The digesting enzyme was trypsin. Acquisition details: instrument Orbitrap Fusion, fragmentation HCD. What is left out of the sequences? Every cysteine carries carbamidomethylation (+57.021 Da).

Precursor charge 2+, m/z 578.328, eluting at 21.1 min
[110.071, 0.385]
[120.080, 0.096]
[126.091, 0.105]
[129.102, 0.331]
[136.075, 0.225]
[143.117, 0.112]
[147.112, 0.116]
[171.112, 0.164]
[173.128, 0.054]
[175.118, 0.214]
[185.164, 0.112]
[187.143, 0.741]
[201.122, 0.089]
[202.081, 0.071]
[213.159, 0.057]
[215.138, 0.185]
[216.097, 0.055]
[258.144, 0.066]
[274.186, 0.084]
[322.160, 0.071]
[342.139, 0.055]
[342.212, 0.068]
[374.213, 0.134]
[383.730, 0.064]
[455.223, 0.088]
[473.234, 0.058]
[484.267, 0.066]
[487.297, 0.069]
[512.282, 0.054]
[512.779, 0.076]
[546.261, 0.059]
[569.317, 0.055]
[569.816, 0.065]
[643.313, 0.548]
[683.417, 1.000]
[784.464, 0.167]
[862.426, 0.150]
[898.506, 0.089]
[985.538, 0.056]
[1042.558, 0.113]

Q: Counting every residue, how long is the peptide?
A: Peptide length = 11 residues.

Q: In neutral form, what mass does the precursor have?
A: The expression (m/z − 1.00728) × 2 evaluates to 1154.641 Da.

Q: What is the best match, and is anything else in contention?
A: LGSNTPVNVVR, probability 0.99

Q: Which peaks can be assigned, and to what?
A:
175.118 → y1 +R
274.186 → y2 +V
487.297 → y4 +NV
683.417 → y6 +PV
342.212 → y6(2+)
784.464 → y7 +T
898.506 → y8 +N
985.538 → y9 +S
1042.558 → y10 +G
171.112 → b2 +LG
258.144 → b3 +S
473.234 → b5 +NT
383.730 → y7-H2O(2+)
484.267 → y9-H2O(2+)
512.779 → y10-H2O(2+)
455.223 → b5-H2O
143.117 → a2
569.317 → prec-H2O(2+)
569.816 → prec-NH3(2+)
202.081 → int(SN)
216.097 → int(NT)

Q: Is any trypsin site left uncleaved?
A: No, none.

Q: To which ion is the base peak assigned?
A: The ion y6 accounts for m/z 683.417: the last 6 residues (PVNVVR), charge 1+.